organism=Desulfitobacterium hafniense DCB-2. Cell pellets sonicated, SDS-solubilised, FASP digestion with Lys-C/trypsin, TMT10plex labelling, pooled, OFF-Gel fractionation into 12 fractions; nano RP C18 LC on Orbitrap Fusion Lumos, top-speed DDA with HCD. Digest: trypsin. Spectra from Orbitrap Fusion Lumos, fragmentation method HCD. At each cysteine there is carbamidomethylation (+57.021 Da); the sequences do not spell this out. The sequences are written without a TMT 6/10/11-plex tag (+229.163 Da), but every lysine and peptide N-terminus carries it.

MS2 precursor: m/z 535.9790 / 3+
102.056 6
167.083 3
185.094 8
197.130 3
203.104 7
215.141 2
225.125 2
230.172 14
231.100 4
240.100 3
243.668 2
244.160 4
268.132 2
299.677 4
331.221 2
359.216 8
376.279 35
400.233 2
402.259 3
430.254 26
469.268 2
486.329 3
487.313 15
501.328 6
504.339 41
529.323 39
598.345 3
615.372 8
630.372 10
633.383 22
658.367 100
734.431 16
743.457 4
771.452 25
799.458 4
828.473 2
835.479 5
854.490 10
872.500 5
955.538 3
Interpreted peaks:
376.279,y1+ +K
504.339,y2+ +Q
633.383,y3+ +E
734.431,y4+ +T
835.479,y5+ +T
359.216,b1+ +E
430.254,b2+ +A
529.323,b3+ +V
658.367,b4+ +E
771.452,b5+ +L
872.500,b6+ +T
486.329,y2-H2O+
487.313,y2-NH3+
244.160,y2-NH3++
615.372,y3-H2O+
854.490,b6-H2O+
955.538,b7-H2O+
331.221,a1+
402.259,a2+
501.328,a3+
630.372,a4+
743.457,a5+
185.094,internal TT-H2O
197.130,internal LT-H2O
203.104,internal TT
215.141,internal LT
231.100,internal TE
102.056,E immonium
230.172,tag ion
Top candidate: EAVELTTEQK 99%
Chemical formula: C64[13C]8H122N14[15N]2O24 | Monoisotopic mass: 1604.9027 Da | Precursor error: +7.8 ppm | Intensity explained: 94% | Bond coverage: 9 of 9 | Source protein: Chromosome partition protein Smc (smc, Q24U48) | Position in protein: 222-231 | Protein's organism: Desulfitobacterium hafniense | Observed mass: 1604.915 Da | Order not shown by the fragments: none